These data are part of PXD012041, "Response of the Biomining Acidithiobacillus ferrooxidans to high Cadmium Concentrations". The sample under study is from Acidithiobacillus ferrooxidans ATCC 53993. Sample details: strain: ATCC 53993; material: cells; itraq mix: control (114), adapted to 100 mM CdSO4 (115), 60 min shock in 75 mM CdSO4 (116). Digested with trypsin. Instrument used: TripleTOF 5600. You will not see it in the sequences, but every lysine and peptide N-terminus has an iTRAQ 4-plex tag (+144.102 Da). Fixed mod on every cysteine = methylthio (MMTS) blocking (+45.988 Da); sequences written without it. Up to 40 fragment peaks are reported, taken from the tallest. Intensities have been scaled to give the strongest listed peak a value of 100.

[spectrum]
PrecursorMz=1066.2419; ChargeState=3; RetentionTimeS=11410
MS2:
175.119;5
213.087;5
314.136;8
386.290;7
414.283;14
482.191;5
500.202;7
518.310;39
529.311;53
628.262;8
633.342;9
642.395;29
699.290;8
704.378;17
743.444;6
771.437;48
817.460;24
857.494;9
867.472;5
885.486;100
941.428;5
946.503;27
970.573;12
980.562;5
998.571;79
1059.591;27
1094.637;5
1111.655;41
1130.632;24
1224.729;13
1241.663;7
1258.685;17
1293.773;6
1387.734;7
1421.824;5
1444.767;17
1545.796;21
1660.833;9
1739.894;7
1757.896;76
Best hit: LGVDLENLLISQPDTGEQALEIADMLVR
ID confidence: 99%
Modifications: only the fixed ones
Chemical formula: C136[13C]3H234N35[15N]O47S
Explained intensity: 97%
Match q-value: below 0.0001
From protein: Protein RecA (recA, B5EQ47)
Position in protein: 107-134
Taxon: Acidithiobacillus ferrooxidans
Residues the ladder does not order: L1-V3, S11-Q12, M25-V27
Explained peaks: y1 at 175.119, internal-PD at 213.087, internal-PDT at 314.136, a3 at 386.290, b3 at 414.283, internal-PDTGE at 500.202, y4 at 518.310, b4 at 529.311, internal-PDTGEQ at 628.262, y5 at 633.342, b5 at 642.395, y6 at 704.378, a6 at 743.444, b6 at 771.437, y7 at 817.460, b7-H2O at 867.472, b7 at 885.486, y8 at 946.503, a8 at 970.573, b8-H2O at 980.562, b8 at 998.571, y9 at 1059.591, b9-NH3 at 1094.637, b9 at 1111.655, y10 at 1130.632, b10 at 1224.729, y11-NH3 at 1241.663, y11 at 1258.685, b11-H2O at 1293.773, y12 at 1387.734, b12-H2O at 1421.824, y13 at 1444.767, y14 at 1545.796, y15 at 1660.833, y16-H2O at 1739.894, y16 at 1757.896